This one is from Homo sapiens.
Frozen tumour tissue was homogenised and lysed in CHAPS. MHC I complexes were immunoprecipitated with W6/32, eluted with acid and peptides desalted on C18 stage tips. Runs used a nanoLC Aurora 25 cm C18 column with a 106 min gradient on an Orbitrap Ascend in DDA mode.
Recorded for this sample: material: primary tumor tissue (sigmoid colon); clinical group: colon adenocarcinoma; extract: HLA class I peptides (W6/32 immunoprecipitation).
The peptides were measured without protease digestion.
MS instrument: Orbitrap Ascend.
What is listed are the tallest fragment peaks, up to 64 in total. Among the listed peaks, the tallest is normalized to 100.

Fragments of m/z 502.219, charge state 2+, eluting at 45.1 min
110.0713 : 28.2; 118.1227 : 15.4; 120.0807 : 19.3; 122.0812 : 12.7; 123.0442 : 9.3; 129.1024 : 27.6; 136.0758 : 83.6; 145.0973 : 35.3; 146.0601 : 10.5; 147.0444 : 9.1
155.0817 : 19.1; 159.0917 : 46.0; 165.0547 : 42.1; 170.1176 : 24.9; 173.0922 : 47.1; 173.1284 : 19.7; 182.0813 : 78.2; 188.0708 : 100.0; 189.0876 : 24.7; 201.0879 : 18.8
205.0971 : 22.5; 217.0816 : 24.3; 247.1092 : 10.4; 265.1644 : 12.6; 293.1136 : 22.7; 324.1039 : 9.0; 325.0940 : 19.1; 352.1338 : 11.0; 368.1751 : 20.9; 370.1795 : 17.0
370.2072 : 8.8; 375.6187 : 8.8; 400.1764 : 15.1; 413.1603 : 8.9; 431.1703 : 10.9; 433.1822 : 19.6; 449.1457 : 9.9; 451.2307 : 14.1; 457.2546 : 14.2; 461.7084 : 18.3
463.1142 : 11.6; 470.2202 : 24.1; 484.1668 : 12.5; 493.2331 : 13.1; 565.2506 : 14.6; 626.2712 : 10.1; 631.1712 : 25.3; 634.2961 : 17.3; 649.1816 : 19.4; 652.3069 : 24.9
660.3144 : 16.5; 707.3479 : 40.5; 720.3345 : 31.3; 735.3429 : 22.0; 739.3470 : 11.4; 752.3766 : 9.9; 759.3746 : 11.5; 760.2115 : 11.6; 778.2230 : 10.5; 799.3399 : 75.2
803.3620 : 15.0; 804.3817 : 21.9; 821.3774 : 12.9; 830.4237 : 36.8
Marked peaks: y1 +W 205.0971, y2 +M[Oxidation] 352.1338, y6 803.3620, b2 +AE 201.0879, b4 +IH 451.2307, b6 +SN 652.3069, b7 +M[Oxidation] 799.3399, b7^2 400.1764, y3-NH3 449.1457, y5-CH4SO 626.2712, b6-H2O 634.2961, b7-CH4SO 735.3429, a2 173.0922, precursor-CH4SO^2 470.2202, imm. H 110.0713, imm. W 159.0917
Possible sequences:
1) AEIHSNM[Oxidation]W | very likely, 95%
Formula: C43H62N12O14S | Cleavages seen: 4 of 7 | Source protein: E3 ubiquitin-protein ligase UBR3 (UBR3, Q6ZT12) | Order not fixed by the main ion series: A1-E2, I3-H4, S5-N6